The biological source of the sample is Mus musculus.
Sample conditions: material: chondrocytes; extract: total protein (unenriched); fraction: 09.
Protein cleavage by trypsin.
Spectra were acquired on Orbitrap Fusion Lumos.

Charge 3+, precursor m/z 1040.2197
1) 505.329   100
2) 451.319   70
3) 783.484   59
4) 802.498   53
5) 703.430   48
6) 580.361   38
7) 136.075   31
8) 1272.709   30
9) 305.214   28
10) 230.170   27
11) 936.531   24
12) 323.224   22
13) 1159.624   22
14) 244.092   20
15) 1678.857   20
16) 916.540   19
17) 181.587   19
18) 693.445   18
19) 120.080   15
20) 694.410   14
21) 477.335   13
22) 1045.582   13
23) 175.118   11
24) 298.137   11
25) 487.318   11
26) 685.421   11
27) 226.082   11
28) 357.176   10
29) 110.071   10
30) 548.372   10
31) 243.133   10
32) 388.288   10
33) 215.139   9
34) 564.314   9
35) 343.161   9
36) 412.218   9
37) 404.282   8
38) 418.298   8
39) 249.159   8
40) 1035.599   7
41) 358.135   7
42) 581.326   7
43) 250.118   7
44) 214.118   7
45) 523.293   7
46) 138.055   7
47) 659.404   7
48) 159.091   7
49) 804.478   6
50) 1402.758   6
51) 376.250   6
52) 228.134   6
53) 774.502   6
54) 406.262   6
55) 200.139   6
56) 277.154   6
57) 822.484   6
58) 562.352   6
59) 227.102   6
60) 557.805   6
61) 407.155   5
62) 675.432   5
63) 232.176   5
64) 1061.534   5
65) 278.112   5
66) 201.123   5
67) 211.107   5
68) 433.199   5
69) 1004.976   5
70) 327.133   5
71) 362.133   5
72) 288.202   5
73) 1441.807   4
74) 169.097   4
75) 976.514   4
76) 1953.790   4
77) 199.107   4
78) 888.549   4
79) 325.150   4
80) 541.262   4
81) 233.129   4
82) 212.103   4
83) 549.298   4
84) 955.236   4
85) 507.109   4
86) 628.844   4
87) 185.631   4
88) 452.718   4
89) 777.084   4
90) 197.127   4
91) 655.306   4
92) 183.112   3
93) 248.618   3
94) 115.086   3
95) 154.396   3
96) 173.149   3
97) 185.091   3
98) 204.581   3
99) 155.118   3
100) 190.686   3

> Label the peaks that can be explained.
451.319 -> y(1), 580.361 -> y(2), 693.445 -> y(3), 822.484 -> y(4), 936.531 -> y(5), 1035.599 -> y(6), 505.329 -> b(2), 703.430 -> b(4), 802.498 -> b(5), 916.540 -> b(6), 1045.582 -> b(7), 1159.624 -> b(8), 1272.709 -> b(9), 1678.857 -> b(12), 562.352 -> y(2)-H2O, 675.432 -> y(3)-H2O, 804.478 -> y(4)-H2O, 487.318 -> b(2)-H2O, 685.421 -> b(4)-H2O, 477.335 -> a(2), 774.502 -> a(5), 888.549 -> a(6), 183.112 -> internal TV-H2O, 199.107 -> internal PT, 200.139 -> internal NL-CO, 201.123 -> internal TV, 214.118 -> internal VN, 215.139 -> internal LE-CO, 226.082 -> internal NE-H2O, 228.134 -> internal NL, 243.133 -> internal LE, 244.092 -> internal NE, 249.159 -> internal YL-CO, 250.118 -> internal NY-CO, 277.154 -> internal YL, 278.112 -> internal NY, 325.150 -> internal VNE-H2O, 327.133 -> internal YY, 343.161 -> internal VNE, 357.176 -> internal ENL, 358.135 -> internal NEN, 407.155 -> internal ENY, 412.218 -> internal PTVN, 541.262 -> internal PTVNE, 655.306 -> internal PTVNEN, 136.075 -> immonium Y, 305.214 -> whole tag

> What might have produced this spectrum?
* [TMTpro]-SIPTVNENLENYYLEVNELEK[TMTpro] (near certain)

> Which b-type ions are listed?
b2, b4, b5, b6, b7, b8, b9 and b12.